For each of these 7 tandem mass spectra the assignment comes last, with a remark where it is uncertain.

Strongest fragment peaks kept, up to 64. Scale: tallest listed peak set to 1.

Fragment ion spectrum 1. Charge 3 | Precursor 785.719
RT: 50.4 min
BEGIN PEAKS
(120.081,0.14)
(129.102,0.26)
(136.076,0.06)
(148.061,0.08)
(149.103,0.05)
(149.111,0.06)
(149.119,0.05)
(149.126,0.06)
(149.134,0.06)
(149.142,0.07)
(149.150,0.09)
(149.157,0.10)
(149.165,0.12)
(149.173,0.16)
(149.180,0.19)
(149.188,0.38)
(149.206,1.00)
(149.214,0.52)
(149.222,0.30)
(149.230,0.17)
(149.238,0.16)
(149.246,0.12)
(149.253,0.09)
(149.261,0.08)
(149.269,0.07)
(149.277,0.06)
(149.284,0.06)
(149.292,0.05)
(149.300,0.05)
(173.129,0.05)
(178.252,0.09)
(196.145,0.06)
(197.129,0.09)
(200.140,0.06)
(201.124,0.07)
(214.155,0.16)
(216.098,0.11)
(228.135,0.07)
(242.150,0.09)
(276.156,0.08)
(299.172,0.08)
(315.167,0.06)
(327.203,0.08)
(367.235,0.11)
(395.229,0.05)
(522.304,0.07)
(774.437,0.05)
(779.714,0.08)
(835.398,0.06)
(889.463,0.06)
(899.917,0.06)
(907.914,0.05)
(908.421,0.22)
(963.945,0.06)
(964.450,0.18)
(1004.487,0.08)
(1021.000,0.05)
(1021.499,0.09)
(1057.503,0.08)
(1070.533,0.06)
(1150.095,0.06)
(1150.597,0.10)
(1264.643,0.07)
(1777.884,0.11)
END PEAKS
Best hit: TNVILSMDNNRSLDLDSIIAE with a sodium ion in place of a proton (+21.982 Da) (unlocalised) (40%); alternatively another sequence or form (60%)
Measured neutral mass: 2354.135 Da
Annotated peaks:
y(1)	148.061
b(2)	216.098
b(3)	315.167
prec-H2O³⁺	779.714
y(16)²⁺	907.914
y(17)²⁺	964.450
y(18)²⁺	1021.000
y(18)²⁺ M+1	1021.499
y(19)²⁺	1070.533

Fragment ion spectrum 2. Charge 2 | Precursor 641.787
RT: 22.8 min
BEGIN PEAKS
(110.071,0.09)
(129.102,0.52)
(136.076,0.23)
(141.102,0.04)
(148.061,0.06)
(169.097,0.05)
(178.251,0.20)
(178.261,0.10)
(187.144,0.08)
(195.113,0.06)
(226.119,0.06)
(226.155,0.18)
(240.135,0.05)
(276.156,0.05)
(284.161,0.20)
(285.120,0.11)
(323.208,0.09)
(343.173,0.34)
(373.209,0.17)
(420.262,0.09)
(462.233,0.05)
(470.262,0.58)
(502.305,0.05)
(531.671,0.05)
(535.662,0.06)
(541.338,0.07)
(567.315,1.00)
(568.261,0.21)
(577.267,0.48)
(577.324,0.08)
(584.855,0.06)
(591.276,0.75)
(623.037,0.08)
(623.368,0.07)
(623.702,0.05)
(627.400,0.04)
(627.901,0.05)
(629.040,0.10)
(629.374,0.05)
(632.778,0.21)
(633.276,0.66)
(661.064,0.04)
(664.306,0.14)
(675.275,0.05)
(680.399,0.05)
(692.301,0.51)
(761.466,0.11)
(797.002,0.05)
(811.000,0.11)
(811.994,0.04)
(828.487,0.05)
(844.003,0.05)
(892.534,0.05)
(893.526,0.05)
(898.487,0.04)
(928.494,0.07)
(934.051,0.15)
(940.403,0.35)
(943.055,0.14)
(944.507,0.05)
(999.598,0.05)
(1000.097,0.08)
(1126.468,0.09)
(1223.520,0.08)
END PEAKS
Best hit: unidentified
Measured neutral mass: 1281.559 Da

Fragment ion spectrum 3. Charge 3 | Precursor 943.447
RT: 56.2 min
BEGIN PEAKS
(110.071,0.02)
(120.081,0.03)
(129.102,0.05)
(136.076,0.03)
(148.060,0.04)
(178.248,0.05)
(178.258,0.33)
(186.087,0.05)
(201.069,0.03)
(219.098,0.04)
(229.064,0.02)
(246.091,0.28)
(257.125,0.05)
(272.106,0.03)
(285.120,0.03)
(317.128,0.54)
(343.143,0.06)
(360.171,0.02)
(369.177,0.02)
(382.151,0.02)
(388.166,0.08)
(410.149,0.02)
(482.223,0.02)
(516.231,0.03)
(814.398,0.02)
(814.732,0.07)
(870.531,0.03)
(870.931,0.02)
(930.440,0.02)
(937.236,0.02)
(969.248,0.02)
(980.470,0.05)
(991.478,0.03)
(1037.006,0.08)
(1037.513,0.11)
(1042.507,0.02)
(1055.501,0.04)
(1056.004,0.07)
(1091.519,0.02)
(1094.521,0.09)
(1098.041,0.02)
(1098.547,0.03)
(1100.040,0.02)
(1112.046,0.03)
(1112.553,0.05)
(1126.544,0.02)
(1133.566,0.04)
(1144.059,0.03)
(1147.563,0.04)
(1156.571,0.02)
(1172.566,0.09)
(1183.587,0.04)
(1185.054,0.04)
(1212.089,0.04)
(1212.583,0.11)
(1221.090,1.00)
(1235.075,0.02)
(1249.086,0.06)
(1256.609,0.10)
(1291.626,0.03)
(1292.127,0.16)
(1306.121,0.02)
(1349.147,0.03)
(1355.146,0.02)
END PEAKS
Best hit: MNAAPGVDLTQLLNNMRSQYEQLAE + a sodium ion in place of a proton (+21.982 Da) (site open) (90%)
Species: Homo sapiens; Measured neutral mass: 2827.319 Da
Annotated peaks:
Y immonium	136.076
y(1)	148.060
int NA	186.087
y(2)	219.098
b(2)-NH3	229.064
b(2)	246.091
int NAA	257.125
b(3)	317.128
a(4)	360.171
int PGVD	369.177
b(4)	388.166
y(16)²⁺	980.470
y(17)²⁺	1037.006
y(17)²⁺ M+1	1037.513
y(18)²⁺	1094.521
y(19)²⁺	1144.059
y(20)²⁺	1172.566
b(21)²⁺	1185.054
y(21)-H2O²⁺	1212.089
y(21)-NH3²⁺	1212.583
y(21)²⁺	1221.090
b(22)²⁺	1249.086
y(22)²⁺	1256.609
y(23)²⁺	1292.127
y(24)²⁺	1349.147

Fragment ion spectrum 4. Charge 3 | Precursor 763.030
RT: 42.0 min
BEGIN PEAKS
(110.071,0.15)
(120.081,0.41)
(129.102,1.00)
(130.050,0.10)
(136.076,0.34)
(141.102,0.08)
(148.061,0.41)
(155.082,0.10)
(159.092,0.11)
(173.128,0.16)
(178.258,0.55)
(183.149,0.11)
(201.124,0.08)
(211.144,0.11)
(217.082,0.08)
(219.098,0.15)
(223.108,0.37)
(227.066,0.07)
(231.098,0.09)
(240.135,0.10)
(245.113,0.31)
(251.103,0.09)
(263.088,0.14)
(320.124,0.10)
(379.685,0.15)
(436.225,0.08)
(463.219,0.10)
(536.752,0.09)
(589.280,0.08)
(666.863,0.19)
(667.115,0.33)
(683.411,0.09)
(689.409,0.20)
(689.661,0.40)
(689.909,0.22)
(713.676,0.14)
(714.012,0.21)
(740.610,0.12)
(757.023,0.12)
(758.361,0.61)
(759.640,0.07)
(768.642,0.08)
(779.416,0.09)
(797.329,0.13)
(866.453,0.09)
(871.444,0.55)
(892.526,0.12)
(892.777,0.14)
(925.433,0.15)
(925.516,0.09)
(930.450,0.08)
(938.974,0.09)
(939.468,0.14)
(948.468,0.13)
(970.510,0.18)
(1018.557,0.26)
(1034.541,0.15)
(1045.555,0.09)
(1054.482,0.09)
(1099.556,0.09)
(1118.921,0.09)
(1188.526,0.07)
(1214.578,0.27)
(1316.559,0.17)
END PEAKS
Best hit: LRNMQDLVEDFKNKYEDE at M+1 (99%)
PTMs: none; Share of listed intensity explained: 38%; Species: Homo sapiens; Measured neutral mass: 2286.068 Da (M+1 peak)
Annotated peaks:
F immonium	120.081
y(1)-H2O	130.050
Y immonium	136.076
y(1)	148.061
y(2)	263.088
b(6)²⁺	379.685
b(7)²⁺	436.225
y(7)²⁺	463.219
y(8)²⁺	536.752
prec-NH3³⁺	757.023
b(6)	758.361
y(6)	797.329
b(14)²⁺	866.453
b(7)	871.444
y(7)	925.433
b(15)-H2O²⁺	938.974
b(15)-NH3²⁺	939.468
b(8)	970.510
y(8)-H2O	1054.482
b(9)	1099.556
b(10)	1214.578
y(10)	1316.559

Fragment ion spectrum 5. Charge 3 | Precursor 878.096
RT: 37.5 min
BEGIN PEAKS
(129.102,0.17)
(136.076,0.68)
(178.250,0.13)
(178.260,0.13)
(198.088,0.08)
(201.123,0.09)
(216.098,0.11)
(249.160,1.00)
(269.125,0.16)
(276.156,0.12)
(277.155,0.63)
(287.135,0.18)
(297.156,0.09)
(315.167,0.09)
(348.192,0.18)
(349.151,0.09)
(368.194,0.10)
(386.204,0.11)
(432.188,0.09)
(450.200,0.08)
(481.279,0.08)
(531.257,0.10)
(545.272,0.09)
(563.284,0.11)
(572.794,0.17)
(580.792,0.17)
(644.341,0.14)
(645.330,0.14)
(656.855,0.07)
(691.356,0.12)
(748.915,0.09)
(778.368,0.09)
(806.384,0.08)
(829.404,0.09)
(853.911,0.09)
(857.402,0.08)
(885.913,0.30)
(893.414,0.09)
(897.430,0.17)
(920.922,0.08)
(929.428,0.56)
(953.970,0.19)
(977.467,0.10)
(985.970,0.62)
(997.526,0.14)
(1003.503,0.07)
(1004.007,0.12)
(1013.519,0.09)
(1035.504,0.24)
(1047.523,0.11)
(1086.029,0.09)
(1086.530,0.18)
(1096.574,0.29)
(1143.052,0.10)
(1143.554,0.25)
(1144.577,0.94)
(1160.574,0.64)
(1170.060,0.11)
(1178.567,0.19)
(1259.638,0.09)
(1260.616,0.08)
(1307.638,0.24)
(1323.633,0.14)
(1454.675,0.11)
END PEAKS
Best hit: LYANTVLSGGTTM(ox)YPGIADRMQKE (80%); alternatively LYANTVLSGGTTMYP(ox)GIADRMQKE (15%)
These differ only in where the modification sits.
Measured neutral mass: 2631.266 Da
Annotated peaks (first sequence):
Y immonium	136.076
int NT-H2O	198.088
int TV	201.123
int NT	216.098
a(2)	249.160
int ANT-H2O	269.125
y(2)	276.156
b(2)	277.155
int ANT	287.135
int NTV-H2O	297.156
int NTV	315.167
b(3)	348.192
int YAN	349.151
y(3)-H2O	386.204
int YANT	450.200
b(5)-H2O	545.272
b(5)	563.284
y(10)²⁺	572.794
b(6)-H2O	644.341
b(6)-NH3	645.330
y(5)	691.356
y(13)²⁺	778.368
y(6)	806.384
y(16)-CH4SO²⁺	853.911
y(15)²⁺	857.402
y(16)²⁺	885.913
y(17)-CH4SO²⁺	897.430
y(17)-NH3²⁺	920.922
y(17)²⁺	929.428
y(18)-CH4SO²⁺	953.970
y(18)²⁺	985.970
y(19)-CH4SO²⁺	1003.503
y(19)-CH4SO²⁺ M+1	1004.007
y(19)²⁺	1035.504
y(9)	1047.523
y(20)²⁺	1086.029
y(20)²⁺ M+1	1086.530
y(21)²⁺	1143.052
y(21)²⁺ M+1	1143.554
y(10)	1144.577
b(22)-H2O²⁺	1170.060
y(22)²⁺	1178.567
y(11)	1307.638
y(12)	1454.675

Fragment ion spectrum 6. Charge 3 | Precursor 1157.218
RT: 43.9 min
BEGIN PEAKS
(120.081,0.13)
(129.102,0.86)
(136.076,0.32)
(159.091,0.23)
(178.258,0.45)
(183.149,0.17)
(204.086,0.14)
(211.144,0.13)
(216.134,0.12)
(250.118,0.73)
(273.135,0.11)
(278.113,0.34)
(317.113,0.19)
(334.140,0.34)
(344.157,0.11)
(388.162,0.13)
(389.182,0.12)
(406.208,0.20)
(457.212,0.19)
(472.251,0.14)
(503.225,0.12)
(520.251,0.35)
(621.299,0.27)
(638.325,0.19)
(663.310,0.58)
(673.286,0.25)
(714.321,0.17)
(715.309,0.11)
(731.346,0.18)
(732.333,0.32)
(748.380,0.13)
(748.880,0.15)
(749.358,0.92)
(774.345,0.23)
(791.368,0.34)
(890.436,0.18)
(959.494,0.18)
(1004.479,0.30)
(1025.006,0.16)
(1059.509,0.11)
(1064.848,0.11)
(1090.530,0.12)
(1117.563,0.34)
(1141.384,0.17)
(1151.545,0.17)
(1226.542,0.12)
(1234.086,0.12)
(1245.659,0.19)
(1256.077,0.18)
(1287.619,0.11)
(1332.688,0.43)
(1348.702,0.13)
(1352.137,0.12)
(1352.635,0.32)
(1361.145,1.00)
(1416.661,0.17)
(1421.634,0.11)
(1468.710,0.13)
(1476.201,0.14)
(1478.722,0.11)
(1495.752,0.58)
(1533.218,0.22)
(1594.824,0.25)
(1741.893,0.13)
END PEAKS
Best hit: NYKNTQPIMNTN(deam)GSYFVYSKLNVQKSNWE at M+1 (85%); alternatively another sequence or form (15%)
PTMs: deamidation on N12; Share of listed intensity explained: 65%; Measured neutral mass: 3468.632 Da (M+1 peak)
Annotated peaks:
F immonium	120.081
Y immonium	136.076
W immonium	159.091
int PI-CO	183.149
int PI	211.144
int SK	216.134
a(2)	250.118
b(2)	278.113
y(2)	334.140
int NTQ	344.157
int SNW	388.162
b(3)-NH3	389.182
b(3)	406.208
int KNTQ	472.251
b(4)-NH3	503.225
b(4)	520.251
b(5)	621.299
y(5)	663.310
b(6)-H2O	731.346
b(6)-NH3	732.333
y(12)²⁺	748.380
y(12)²⁺ M+1	748.880
b(6)	749.358
y(6)-NH3	774.345
y(6)	791.368
y(7)	890.436
b(8)	959.494
y(8)	1004.479
y(17)²⁺	1025.006
b(9)	1090.530
y(9)	1117.563
y(10)	1245.659
b(11)-H2O	1287.619
y(11)	1332.688
y(23)-NH3²⁺	1352.137
y(23)-NH3²⁺ M+1	1352.635
y(12)-NH3	1478.722
y(12)	1495.752
y(13)	1594.824
y(14)	1741.893

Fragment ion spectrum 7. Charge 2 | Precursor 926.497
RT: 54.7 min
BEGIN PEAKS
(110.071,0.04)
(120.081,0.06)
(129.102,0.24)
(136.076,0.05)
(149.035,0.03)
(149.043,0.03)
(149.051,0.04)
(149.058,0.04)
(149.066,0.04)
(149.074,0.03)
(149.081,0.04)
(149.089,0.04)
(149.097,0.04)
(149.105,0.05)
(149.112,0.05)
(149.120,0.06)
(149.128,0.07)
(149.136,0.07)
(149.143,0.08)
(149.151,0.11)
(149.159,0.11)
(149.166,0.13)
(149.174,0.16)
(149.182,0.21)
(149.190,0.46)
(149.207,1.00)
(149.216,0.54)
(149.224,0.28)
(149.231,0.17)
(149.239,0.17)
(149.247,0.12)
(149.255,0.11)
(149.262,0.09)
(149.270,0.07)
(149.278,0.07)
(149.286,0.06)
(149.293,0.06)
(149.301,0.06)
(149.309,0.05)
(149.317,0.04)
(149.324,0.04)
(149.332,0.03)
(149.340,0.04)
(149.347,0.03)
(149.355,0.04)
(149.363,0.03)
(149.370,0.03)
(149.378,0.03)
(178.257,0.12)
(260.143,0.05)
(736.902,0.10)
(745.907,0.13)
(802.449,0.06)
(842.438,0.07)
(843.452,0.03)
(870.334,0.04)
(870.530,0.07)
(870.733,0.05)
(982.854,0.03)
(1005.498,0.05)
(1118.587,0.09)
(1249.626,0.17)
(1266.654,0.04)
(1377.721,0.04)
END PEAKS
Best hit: LAGRDLTDYLMKILTE (80%); alternatively another sequence or form (20%)
Measured neutral mass: 1850.979 Da
Annotated peaks:
Y immonium	136.076
b(13)-H2O²⁺	736.902
b(13)²⁺	745.907
b(14)²⁺	802.449
b(8)	842.438
b(9)	1005.498
b(10)	1118.587
b(11)	1249.626
b(12)	1377.721

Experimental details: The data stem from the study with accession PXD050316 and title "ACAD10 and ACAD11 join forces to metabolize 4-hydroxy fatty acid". Species: Homo sapiens. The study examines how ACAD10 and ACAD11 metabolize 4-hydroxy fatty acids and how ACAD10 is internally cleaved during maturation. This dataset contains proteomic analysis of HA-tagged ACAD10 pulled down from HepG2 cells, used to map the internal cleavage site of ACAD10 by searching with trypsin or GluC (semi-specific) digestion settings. Sample conditions: material: cell lysate affinity pull-down; extract: anti-HA pull-down. Proteins were digested with Glu-C. Acquisition details: instrument Orbitrap Fusion Lumos, fragmentation HCD.